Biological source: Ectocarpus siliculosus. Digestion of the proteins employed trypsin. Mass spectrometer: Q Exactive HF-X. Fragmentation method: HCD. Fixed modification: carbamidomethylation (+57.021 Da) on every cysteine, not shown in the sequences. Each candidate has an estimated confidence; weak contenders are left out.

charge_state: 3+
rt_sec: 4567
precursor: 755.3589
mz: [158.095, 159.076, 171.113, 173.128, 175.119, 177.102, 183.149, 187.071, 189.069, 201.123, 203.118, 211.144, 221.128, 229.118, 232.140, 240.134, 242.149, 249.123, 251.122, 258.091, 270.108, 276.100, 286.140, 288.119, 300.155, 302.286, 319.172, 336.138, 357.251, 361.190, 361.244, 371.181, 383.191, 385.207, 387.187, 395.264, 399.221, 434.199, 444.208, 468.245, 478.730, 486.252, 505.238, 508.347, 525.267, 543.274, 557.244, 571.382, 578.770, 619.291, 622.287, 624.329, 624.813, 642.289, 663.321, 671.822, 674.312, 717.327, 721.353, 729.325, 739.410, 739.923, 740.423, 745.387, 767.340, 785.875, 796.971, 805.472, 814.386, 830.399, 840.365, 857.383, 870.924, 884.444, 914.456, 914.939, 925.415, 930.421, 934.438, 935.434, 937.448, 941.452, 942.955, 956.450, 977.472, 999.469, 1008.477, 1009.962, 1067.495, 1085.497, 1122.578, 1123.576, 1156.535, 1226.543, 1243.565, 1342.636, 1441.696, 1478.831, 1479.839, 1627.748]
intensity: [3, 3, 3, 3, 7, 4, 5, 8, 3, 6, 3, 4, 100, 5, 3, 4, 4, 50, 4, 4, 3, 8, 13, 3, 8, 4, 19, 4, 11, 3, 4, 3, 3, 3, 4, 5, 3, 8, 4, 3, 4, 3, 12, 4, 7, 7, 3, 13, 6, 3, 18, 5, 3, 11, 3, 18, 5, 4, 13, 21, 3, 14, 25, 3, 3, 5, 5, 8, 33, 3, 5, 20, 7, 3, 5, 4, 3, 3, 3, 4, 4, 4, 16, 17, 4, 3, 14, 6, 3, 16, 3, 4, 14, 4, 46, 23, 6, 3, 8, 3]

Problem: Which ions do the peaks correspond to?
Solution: 175.119 -> y1; 232.140 -> y2; 319.172 -> y3; 434.199 -> y4; 505.238 -> y5; 642.289 -> y6; 729.325 -> y7; 857.383 -> y8; 956.450 -> y9; 478.730 -> y9++; 1085.497 -> y10; 1156.535 -> y11; 578.770 -> y11++; 1243.565 -> y12; 622.287 -> y12++; 1342.636 -> y13; 671.822 -> y13++; 1441.696 -> y14; 721.353 -> y14++; 785.875 -> y15++; 1627.748 -> y16; 814.386 -> y16++; 870.924 -> y17++; 942.955 -> y19++; 1008.477 -> y20++; 249.123 -> b2; 158.095 -> y1-NH3; 840.365 -> y8-NH3; 1067.495 -> y10-H2O; 1226.543 -> y12-NH3; 934.438 -> y19-NH3++; 999.469 -> y20-H2O++; 619.291 -> b6-H2O; 221.128 -> a2; 159.076 -> int. SA; 171.113 -> int. LG; 173.128 -> int. SL-CO; 187.071 -> int. GE; 189.069 -> int. MG; 201.123 -> int. SL; 229.118 -> int. EV; 258.091 -> int. MGS-H2O; 270.108 -> int. SAE-H2O; 276.100 -> int. MGS; 286.140 -> int. GEV; 288.119 -> int. SAE; 300.155 -> int. LGE; 336.138 -> int. FMG; 385.207 -> int. GEVV; 387.187 -> int. SLGE; 399.221 -> int. LGEV; 444.208 -> int. EVQS

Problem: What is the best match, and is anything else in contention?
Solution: TFMGSLGEVVSAEVQSHADSGR
Confidence in the match: very strong
Also possible: none